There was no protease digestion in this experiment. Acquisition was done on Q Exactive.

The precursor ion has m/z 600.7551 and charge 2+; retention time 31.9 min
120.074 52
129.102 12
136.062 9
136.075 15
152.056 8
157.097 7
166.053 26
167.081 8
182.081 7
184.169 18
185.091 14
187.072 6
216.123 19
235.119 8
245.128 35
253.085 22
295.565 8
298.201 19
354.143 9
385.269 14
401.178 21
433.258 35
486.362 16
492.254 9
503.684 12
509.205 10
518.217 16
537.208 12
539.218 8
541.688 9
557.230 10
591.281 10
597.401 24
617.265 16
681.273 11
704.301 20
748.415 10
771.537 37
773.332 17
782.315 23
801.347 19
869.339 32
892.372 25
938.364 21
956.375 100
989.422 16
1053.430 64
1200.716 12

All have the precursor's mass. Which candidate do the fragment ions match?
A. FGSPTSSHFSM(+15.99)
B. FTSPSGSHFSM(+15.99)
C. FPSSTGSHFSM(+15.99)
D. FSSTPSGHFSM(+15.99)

Select C (FPSSTGSHFSM(+15.99)). Compare the matched b and y ions: 6 for A, 7 for B, 11 for C and 7 for D.

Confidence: very high, 99%
Peak identities: 157.097 = int PS-CO | 166.053 = y1+ | 167.081 = int PS-H2O | 185.091 = int PS | 245.128 = b2+ | 253.085 = y2+ | 401.178 = b8++ | 518.217 = y10-H2O++ | 537.208 = y4+ | 617.265 = y6-CH4SO+ | 681.273 = y6+ | 782.315 = y7+ | 801.347 = b8+ | 869.339 = y8+ | 892.372 = y9-CH4SO+ | 938.364 = y9-H2O+ | 956.375 = y9+ | 1053.430 = y10+